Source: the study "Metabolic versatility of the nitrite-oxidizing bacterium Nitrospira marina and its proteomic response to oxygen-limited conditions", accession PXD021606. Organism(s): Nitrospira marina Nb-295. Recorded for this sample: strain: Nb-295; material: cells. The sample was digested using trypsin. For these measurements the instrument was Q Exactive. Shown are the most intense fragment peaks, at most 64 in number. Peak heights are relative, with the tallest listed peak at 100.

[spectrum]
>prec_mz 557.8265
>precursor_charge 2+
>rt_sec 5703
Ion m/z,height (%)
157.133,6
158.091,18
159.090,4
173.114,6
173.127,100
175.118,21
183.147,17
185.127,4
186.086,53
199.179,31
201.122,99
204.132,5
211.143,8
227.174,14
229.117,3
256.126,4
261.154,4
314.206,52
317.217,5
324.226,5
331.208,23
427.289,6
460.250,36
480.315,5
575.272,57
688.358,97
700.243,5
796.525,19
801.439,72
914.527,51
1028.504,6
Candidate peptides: {"SLILLDEVGR": "near certain"}
Intensity explained: 82% | Bond coverage: 7 of 9 | From protein: DNA mismatch repair protein MutS (mutS, A0ABN7KYI4) | Measured neutral mass: 1113.638 Da | Order not shown by the fragments: S1-L2, V8-G9
Fragment assignments:
158.091,y1-NH3+
173.127,a2+
175.118,y1+
199.179,int LI-CO
201.122,b2+
227.174,int LI
229.117,int LD
314.206,b3+
331.208,y3+
427.289,b4+
460.250,y4+
575.272,y5+
688.358,y6+
801.439,y7+
914.527,y8+